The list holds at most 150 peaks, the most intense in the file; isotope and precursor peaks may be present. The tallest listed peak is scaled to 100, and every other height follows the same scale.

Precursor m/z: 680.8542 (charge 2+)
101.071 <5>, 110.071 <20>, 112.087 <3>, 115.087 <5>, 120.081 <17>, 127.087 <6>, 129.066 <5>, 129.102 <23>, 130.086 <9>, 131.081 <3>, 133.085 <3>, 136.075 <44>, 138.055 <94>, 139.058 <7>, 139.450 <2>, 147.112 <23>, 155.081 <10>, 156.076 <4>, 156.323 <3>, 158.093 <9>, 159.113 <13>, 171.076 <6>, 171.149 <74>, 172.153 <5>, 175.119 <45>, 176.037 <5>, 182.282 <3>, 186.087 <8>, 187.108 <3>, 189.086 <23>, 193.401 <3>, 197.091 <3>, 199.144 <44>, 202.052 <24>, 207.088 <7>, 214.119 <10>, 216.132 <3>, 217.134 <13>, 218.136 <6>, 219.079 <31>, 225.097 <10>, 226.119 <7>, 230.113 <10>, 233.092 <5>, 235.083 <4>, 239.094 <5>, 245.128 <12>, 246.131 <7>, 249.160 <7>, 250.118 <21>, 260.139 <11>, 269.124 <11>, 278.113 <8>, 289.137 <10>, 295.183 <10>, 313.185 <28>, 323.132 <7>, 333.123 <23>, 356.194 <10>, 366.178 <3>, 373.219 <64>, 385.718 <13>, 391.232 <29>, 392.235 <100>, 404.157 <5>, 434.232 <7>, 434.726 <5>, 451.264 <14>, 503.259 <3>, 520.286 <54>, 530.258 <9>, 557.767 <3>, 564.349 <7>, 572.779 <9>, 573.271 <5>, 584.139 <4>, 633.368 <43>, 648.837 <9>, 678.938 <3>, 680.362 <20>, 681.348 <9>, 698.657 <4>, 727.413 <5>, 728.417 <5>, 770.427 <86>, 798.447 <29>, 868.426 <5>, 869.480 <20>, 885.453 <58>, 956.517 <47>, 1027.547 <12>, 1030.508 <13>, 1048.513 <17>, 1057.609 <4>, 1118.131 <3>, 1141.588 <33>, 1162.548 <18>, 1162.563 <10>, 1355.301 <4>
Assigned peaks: 175.119 is y1, 373.219 is y3, 520.286 is y4, 633.368 is y5, 770.427 is y6, 385.718 is y6^2+, 885.453 is y7, 1048.513 is y8, 1162.563 is y9, 199.144 is b2, 313.185 is b3, 158.093 is y1-17, 356.194 is y3-17, 503.259 is y4-17, 868.426 is y7-17, 1030.508 is y8-18, 572.779 is y9-18^2+, 573.271 is b5-18, 171.149 is a2, 214.119 is internal VN, 217.134 is internal FP-28, 245.128 is internal FP, 250.118 is internal NY-28, 278.113 is internal NY, 366.178 is internal N[+0.9840]HL, 110.071 is immonium H, 112.087 is immonium R-17, 120.081 is immonium F, 136.075 is immonium Y, 172.153 is a2 M+1
Best match: VVNYN[+0.9840]HLFPTR (99%)
PTMs: deamidation on N5; Calculated mass: 1359.6935 Da; Cleavages seen: 8 of 10; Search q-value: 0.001; From protein: Ribosomal 60S subunit protein L27A (DASC09_023840, A0AAV5QKB6); Location: 74-84; Order not shown by the fragments: P9-T10

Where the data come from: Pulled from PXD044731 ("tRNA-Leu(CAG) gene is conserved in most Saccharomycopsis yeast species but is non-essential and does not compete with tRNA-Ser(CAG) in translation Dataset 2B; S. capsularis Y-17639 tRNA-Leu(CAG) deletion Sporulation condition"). Species sampled: Saccharomycopsis capsularis. The study asks whether the conserved tRNA-Leu(CAG) gene in Saccharomycopsis yeasts, which translate CUG as serine, contributes to translation, particularly during sporulation. This dataset covers a tRNA-Leu(CAG) deletion strain of S. capsularis grown under sporulation conditions, analysed by shotgun proteomics to check how CUG codons are translated. Recorded for this sample: strain: NRRL Y-17639; genotype: tRNA-Leu(CAG) deletion; material: cells; treatment: sporulation condition; medium: YM agar; time: 24 days at 25 °C. Protease: trypsin. MS instrument: Q Exactive. Fragment m/z values are singly charged equivalents where a charge could be assigned, and as recorded otherwise.